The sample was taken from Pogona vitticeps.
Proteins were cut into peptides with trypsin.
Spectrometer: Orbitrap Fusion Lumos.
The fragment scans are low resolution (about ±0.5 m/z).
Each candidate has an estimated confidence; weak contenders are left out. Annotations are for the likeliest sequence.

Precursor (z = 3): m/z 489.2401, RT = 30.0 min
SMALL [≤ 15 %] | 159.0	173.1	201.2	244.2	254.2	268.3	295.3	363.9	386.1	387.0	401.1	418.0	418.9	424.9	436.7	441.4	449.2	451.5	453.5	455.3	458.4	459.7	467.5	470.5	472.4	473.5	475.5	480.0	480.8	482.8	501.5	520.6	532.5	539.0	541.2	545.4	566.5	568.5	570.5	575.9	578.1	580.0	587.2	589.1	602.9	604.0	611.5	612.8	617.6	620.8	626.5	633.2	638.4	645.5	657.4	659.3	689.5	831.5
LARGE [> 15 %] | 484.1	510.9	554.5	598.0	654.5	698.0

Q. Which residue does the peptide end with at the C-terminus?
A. R = arginine.

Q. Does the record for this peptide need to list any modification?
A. No.

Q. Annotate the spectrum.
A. 418.0: y3 +RSR, 295.3: y5^2+ +GN, 475.5: y9^2+, 510.9: y10^2+ +A, 554.5: y11^2+ +S, 598.0: y12^2+ +S, 654.5: y13^2+ +L, 698.0: y14^2+ +S, 159.0: b2 +AS, 645.5: y13-H2O^2+, 589.1: y12-H2O^2+ or y5

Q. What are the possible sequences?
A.
1) ASLSSATSGDGNRSR (99%)

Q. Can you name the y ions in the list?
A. y3, y5, y9, y10, y11, y12, y13 and y14.

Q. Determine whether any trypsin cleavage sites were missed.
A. After R13; 1 in total.

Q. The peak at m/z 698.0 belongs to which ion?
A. The peak at m/z 698.0 is assigned to y14^2+, which represents the last 14 residues (SLSSATSGDGNRSR), charge 2+.